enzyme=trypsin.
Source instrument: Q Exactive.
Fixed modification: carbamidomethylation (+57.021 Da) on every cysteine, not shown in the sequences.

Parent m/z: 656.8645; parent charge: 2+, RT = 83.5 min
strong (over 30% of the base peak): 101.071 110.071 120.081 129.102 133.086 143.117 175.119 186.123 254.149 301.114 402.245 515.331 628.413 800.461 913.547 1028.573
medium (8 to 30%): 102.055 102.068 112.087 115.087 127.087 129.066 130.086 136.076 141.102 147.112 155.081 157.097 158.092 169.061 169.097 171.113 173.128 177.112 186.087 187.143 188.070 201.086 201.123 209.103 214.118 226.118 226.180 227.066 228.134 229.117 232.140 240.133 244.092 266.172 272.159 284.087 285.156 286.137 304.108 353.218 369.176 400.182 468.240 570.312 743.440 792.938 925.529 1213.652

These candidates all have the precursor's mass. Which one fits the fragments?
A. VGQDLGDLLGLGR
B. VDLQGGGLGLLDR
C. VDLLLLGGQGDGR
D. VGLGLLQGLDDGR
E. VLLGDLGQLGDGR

Candidate A. Matched b and y ion counts: 13 for A, 4 for B, 3 for C, 4 for D and 3 for E.

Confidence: 0.99
Assignments:
y1: 175.119
y2: 232.140
y4: 402.245
y5: 515.331
y6: 628.413
y7: 743.440
y8: 800.461
y9: 913.547
y10: 1028.573
y12: 1213.652
b2: 157.097
b3: 285.156
b4: 400.182
y1-NH3: 158.092
a2: 129.102
int. GLG: 228.134
int. DLG: 286.137
int. GQD: 301.114
imm. Q: 101.071
imm. R-NH3: 112.087